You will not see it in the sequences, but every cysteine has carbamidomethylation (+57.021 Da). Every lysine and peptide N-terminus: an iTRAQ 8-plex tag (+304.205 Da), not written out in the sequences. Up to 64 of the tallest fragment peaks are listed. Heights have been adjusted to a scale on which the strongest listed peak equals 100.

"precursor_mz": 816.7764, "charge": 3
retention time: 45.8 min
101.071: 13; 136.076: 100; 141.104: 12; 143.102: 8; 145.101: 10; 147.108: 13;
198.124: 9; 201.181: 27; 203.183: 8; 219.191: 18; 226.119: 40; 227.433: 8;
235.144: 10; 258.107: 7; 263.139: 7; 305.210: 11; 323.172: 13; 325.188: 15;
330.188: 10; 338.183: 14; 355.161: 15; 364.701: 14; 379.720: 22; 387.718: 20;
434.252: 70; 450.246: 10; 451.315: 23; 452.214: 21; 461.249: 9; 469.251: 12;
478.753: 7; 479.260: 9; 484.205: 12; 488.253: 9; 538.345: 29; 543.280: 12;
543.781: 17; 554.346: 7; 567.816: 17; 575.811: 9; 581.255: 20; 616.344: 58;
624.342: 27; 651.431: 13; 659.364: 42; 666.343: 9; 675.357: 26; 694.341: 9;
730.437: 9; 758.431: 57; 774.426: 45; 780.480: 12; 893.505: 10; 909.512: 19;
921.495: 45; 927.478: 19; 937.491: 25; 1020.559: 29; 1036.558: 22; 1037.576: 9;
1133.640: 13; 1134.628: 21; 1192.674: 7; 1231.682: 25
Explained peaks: 451.315 y1+ +K; 364.701 b4++; 478.753 b6++ +VE; 543.280 b7++ +E; 101.071 immonium Q; 305.210 cleaved tag
Hits:
1. HSQAVEELAEQLEQTK, 0.90
PTMs: only the fixed ones
Measured neutral mass: 2447.307 Da

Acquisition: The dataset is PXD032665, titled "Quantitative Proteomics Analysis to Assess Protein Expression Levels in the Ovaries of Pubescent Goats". The sample was taken from Capra hircus. The study compares ovarian protein abundance between prepubertal and pubertal goats of an indigenous breed to find proteins linked to puberty onset. Left ovaries from three prepubertal and three pubertal goats were labelled with iTRAQ, pooled and analysed together by LC-MS/MS. Experimental condition: strain: Anhui white goat; material: ovary; itraq mix: prepubertal and pubertal ovaries. Proteolytic enzyme: trypsin. Instrument used: Q Exactive HF.